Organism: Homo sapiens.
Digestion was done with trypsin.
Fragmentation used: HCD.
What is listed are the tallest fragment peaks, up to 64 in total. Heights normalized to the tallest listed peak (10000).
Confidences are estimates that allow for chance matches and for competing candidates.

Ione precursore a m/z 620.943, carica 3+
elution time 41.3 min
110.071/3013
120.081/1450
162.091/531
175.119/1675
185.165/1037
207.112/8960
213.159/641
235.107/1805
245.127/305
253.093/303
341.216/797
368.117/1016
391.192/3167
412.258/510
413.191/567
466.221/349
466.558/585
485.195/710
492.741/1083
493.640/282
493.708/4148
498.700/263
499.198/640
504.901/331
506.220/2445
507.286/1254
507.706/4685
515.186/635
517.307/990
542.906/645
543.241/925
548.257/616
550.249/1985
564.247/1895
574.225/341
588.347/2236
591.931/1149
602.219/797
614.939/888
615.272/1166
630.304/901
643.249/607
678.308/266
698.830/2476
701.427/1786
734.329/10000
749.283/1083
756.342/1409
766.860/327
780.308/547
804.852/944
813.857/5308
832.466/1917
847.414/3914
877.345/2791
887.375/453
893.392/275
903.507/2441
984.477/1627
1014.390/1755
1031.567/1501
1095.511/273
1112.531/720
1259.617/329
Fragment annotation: 175.119 = y1 | 391.192 = y3 | 506.220 = y4 | 734.329 = y6 | 847.414 = y7 | 984.477 = y8 | 492.741 = y8++ | 1112.531 = y9 | 630.304 = y10++ | 698.830 = y11++ | 756.342 = y12++ | 813.857 = y13++ | 542.906 = y13+++ | 591.931 = y14+++ | 235.107 = b2 | 602.219 = b5 | 749.283 = b6 | 877.345 = b7 | 507.706 = b8++ | 564.247 = b9++ | 678.308 = b11++ | 1095.511 = y9-NH3 | 548.257 = y9-NH3++ | 804.852 = y13-H2O++ | 498.700 = b8-H2O++ | 207.112 = a2 | 574.225 = a5 | 614.939 = prec-H2O+++ | 253.093 = internal DH | 368.117 = internal DDH | 413.191 = internal HFQ | 515.186 = internal FDDH | 550.249 = internal HFQH | 110.071 = immonium H | 120.081 = immonium F | 543.241 = y13+++ 13C | 615.272 = prec-H2O+++ 13C
ID: SFDDHFQHLLN(+0.98)DSER (99%)
Mods: deamidation on N11; Chemical formula: C80H113N23O29; Monoisotopic mass: 1859.8075 Da; Intensity explained: 73%; From protein: Glypican-1 (GPC1, P35052); Order not shown by the fragments: L10-N11, S13-E14